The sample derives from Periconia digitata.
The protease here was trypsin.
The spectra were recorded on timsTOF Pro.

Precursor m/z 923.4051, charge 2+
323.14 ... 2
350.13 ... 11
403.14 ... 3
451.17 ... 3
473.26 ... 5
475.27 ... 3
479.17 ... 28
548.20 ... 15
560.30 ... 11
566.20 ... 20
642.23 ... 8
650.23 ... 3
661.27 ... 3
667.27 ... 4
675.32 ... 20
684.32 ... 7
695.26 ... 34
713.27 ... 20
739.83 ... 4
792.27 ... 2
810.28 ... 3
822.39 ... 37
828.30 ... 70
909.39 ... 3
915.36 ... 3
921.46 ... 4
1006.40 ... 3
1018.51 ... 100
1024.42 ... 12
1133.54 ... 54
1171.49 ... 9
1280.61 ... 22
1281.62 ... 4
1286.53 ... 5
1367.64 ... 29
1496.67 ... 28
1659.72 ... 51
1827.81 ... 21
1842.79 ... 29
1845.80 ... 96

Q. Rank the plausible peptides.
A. DAYESFDPVFDSPAASK
Certainty: 99%

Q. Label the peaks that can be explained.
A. {"1018.51": "y10", "1845.80": "parent", "828.30": "b7", "1133.54": "y11", "1659.72": "y15", "822.39": "y8", "695.26": "b6-H2O", "1367.64": "y13", "1496.67": "y14", "479.17": "b4", "1280.61": "y12", "566.20": "b5", "675.32": "y7", "713.27": "b6", "548.20": "b5-H2O", "1024.42": "b9", "350.13": "b3", "560.30": "y6", "1171.49": "b10", "684.32": "y13(2+)", "1286.53": "b11", "473.26": "y5", "739.83": "y14-H2O(2+)", "921.46": "y9", "810.28": "b7-H2O", "451.17": "a4", "1006.40": "b9-H2O"}

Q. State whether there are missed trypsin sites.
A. Missed sites: 0.